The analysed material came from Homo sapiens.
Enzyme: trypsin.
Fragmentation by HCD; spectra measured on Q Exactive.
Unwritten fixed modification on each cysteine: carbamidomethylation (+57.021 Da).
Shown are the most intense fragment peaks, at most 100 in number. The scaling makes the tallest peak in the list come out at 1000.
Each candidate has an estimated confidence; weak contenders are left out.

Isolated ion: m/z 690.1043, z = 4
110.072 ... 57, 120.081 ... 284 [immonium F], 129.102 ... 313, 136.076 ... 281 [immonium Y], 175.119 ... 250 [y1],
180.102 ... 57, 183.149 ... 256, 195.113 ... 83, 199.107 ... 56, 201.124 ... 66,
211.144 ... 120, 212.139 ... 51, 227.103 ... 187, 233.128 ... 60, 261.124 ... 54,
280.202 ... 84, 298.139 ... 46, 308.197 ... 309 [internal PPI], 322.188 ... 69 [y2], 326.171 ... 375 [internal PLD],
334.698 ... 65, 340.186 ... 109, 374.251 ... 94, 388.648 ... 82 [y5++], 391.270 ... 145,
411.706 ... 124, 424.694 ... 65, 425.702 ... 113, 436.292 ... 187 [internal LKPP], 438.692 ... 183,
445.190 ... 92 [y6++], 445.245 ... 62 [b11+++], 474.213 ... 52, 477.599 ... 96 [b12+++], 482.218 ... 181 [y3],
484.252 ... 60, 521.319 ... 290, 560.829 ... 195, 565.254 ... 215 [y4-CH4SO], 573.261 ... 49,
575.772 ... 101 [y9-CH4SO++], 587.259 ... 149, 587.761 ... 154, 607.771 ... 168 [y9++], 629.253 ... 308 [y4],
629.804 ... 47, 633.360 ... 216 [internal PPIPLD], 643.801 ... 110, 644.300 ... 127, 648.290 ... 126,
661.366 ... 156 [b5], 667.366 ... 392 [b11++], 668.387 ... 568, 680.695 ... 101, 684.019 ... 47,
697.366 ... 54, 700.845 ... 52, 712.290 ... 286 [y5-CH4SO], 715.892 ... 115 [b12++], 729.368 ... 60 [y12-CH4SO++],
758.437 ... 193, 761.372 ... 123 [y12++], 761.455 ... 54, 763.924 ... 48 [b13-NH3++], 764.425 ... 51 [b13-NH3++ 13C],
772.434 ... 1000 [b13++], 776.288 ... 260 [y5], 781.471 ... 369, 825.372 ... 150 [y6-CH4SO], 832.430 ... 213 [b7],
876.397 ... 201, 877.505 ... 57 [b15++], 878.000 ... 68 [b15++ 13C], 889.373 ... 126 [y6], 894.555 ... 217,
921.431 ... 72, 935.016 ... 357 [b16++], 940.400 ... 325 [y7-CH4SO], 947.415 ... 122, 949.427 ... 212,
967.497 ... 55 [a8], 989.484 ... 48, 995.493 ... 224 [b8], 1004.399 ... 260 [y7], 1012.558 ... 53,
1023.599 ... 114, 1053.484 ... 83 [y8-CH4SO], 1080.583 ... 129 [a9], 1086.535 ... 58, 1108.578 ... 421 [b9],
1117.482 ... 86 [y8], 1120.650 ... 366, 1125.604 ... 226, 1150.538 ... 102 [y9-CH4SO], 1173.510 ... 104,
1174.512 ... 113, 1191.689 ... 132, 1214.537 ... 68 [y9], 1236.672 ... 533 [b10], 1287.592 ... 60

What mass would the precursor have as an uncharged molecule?
2756.388 Da, calculated as (m/z − 1.00728) × 4.

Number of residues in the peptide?
22 residues.

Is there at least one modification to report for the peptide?
Yes. To report: oxidation on M18 and oxidation on M19.

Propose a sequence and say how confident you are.
YLRLDGNYLKPPIPLDLM(+15.99)M(+15.99)CFR
Match probability: 0.99

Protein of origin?
Prolargin (PRELP, P51888), residues 354 to 375.

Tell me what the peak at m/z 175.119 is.
At m/z 175.119: y1, corresponding to the last residue (R), charge 1+.

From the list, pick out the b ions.
b5, b7, b8, b9, b10, b11, b12, b13, b15 and b16.

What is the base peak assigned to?
m/z 772.434 is b13++: the first 13 residues (YLRLDGNYLKPPI), charge 2+.